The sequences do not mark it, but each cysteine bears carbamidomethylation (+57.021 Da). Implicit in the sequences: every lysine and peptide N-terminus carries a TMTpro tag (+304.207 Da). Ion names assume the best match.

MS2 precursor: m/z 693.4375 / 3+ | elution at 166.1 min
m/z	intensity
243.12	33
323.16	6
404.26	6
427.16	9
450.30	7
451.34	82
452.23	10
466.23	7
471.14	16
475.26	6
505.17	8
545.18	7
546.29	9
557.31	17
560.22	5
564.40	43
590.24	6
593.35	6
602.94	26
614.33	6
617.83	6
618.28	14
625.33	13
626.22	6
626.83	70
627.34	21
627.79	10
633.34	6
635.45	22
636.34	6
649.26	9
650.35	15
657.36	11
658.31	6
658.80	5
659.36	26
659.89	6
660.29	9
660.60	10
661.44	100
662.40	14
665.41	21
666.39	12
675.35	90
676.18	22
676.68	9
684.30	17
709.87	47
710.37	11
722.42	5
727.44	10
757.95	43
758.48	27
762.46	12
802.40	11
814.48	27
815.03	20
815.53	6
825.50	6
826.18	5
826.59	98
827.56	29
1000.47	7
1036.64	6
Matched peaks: y1 +K (451.34); y2 +I (564.40); y3 +A (635.45); y8 2+ (626.83); y9 2+ +V (676.68); b1 +V (404.26); b3 +PI (614.33); b4 +I (727.44); b5 +V (826.59); b7 +PI (1036.64); b10 2+ +M(ox)M(ox)L (722.42); b11 2+ +A (757.95); b12 2+ +I (814.48); y1 M+1 (452.23); y3 M+1 (636.34); b5 M+1 (827.56)
Call: VPIIVPIM(ox)M(ox)LAIK
Reliability: secure, 99%
Calculated monoisotopic mass: 2077.2904 Da | Matched intensity: 38% | Measured neutral mass: 2077.291 Da | Order not fixed by the main ion series: P2-I3, P6-I7, M8-L10

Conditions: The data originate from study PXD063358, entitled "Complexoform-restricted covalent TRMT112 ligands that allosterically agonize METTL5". The material is from Homo sapiens. Sample conditions: strain: Ramos; material: cells; extract: streptavidin enrichment of probe-labelled proteins (protein-directed ABPP); method: TMT multiplex, MS3, Orbitrap; multiplexed conditions: DMSO or competitors FWG-1A, FWG-1B, FWG-2A, FWG-2B (50 µM, 3 h) followed by alkyne probes FWG-3A, FWG-3B, FWG-4A, FWG-4B (10 µM, 1 h); fraction: 03. The proteins underwent trypsin digestion. Fragmentation was done with CID. Fragment masses are of low resolution, good to about 0.5 m/z.